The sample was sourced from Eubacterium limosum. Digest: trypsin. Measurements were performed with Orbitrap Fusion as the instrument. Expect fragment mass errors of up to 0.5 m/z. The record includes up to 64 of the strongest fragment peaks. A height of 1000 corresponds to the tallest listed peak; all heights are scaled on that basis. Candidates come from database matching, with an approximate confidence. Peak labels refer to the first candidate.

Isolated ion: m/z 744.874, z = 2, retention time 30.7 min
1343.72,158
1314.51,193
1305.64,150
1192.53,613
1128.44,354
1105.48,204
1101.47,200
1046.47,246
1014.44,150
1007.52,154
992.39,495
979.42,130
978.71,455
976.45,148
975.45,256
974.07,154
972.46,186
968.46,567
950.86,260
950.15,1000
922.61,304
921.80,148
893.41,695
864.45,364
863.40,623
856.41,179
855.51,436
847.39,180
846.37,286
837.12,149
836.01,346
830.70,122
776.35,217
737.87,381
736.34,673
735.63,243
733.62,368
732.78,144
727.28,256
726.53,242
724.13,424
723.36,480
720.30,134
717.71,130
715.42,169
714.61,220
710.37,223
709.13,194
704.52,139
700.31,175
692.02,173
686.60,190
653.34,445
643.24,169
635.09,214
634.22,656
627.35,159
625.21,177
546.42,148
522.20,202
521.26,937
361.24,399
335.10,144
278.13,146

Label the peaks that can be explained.
| m/z | ion |
|---|---|
| 361.24 | y3 +GER |
| 521.26 | y4 +C[Carbamidomethyl] |
| 634.22 | y5 +L |
| 846.37 | y7 +VI |
| 975.45 | y8 +E |
| 1046.47 | y9 +A |
| 643.24 | b6 |
| 855.51 | b8 +VI |
| 968.46 | b9 +L |
| 1128.44 | b10 +C[Carbamidomethyl] |
| 1314.51 | b12 +GE |
| 625.21 | b6-18 |
| 735.63 | precursor-18^2+ |
| 522.20 | y4 M+1 |
| 635.09 | y5 M+1 |
| 847.39 | y7 M+1 |
| 856.41 | b8 M+1 |
| 976.45 | y8 M+1 |

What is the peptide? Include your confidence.
EIAEAEVILC[Carbamidomethyl]GER (prob. 98%)

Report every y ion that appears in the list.
y3, y4, y5, y7, y8 and y9.

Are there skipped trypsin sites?
Count: 0.

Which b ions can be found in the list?
b6, b8, b9, b10 and b12.

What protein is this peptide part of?
Precorrin-6y C5,15-methyltransferase (Decarboxylating) subunit CbiE (cbiE, A0AAC9W2X2), residues 24 to 36.